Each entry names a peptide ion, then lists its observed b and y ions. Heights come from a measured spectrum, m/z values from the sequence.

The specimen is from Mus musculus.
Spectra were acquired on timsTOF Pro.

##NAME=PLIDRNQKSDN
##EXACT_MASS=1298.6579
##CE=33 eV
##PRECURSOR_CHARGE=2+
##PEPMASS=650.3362
m/z (Th)	relative abundance	assignment
324.23	82	b3
335.12	61	y3
439.26	94	b4
463.21	29	y4
595.36	29	b5
837.46	100	b7
861.42	81	y7
965.55	29	b8
976.44	17	y8
1052.58	44	b9
1089.53	78	y9

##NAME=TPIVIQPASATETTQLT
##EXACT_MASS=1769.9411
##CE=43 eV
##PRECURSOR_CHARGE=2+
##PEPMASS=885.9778
m/z (Th)	relative abundance	assignment
312.19	37	b3
411.26	39	b4
524.34	64	b5
652.40	100	b6
749.46	52	b7
820.49	79	b8
864.43	94	y8
907.52	52	b9
978.56	48	b10

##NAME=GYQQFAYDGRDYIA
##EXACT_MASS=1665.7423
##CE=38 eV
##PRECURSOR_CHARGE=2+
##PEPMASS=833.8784
m/z (Th)	relative abundance	assignment
349.15	54	b3
477.21	58	b4
624.28	90	b5
637.33	38	y5
694.35	42	y6
695.31	50	b6
809.38	53	y7
858.38	46	b7
972.44	39	y8
973.41	46	b8
1043.48	100	y9

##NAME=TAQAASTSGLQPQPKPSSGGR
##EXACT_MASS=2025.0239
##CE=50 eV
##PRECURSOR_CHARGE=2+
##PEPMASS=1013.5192
m/z (Th)	relative abundance	assignment
301.15	51	b3
372.19	100	b4
376.19	62	y4
443.22	55	b5
463.23	13	y5
530.26	75	b6
560.28	87	y6
631.30	55	b7
688.37	44	y7
718.34	52	b8
785.43	76	y8
888.44	24	b10
913.48	49	y9
1010.54	49	y10
1016.50	51	b11

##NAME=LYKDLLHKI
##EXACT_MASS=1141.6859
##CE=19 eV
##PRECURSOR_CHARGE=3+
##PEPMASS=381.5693
m/z (Th)	relative abundance	assignment
397.26	46	y3
433.78	67	y7++
506.30	75	b8++
510.34	54	y4
515.31	100	y8++
520.28	20	b4
633.36	38	b5
738.45	41	y6